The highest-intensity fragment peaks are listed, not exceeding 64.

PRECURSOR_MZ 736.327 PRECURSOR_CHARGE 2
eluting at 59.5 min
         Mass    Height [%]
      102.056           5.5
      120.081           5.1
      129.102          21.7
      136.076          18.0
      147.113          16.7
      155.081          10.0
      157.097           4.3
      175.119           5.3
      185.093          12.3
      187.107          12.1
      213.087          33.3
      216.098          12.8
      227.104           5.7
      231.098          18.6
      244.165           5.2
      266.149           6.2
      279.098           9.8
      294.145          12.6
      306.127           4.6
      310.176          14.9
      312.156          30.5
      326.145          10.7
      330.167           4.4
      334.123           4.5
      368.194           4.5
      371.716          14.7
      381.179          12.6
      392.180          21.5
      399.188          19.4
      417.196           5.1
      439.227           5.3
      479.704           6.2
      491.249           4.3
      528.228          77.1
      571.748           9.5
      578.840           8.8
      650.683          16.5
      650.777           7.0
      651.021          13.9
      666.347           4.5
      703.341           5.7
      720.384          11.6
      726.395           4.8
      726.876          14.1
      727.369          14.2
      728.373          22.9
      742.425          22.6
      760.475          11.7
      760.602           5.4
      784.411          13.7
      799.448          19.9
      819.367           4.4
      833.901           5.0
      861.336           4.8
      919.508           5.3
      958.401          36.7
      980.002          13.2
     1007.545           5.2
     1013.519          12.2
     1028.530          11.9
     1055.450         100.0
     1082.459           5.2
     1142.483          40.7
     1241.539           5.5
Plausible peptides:
  ETVSPPC[Carbamidomethyl]FDEYK (0.99)
Theoretical neutral mass: 1470.6337 Da; Bond coverage: 8 of 11; Organism: Homo sapiens; Order not shown by the fragments: E1-T2, C7-D9
What each peak is: 1055.450 [y8]; 528.228 [y8++]; 1142.483 [y9]; 958.401 [y7]; 213.087 [b2-H2O]; 312.156 [b3-H2O]; 129.102 [y1-H2O]; 399.188 [b4-H2O]; 231.098 [b2]; 136.076 [Y immonium]; 147.113 [y1]; 310.176 [y2]; 185.093 [SP internal]; 187.107 [VS internal]; 571.748 [y9++]; 479.704 [y7++]; 1241.539 [y10]; 102.056 [a1]; 439.227 [y3]; 417.196 [b4]; 120.081 [F immonium]; 861.336 [y6]; 330.167 [b3]; 157.097 [SP-CO internal]

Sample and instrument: Source organism: Homo sapiens. Experimental condition: strain: U2OS; treatment: hydroxyurea; time: 24 h; extract: His10-SUMO-2 conjugate purification (denaturing). enzyme=trypsin. Fragmentation method: HCD.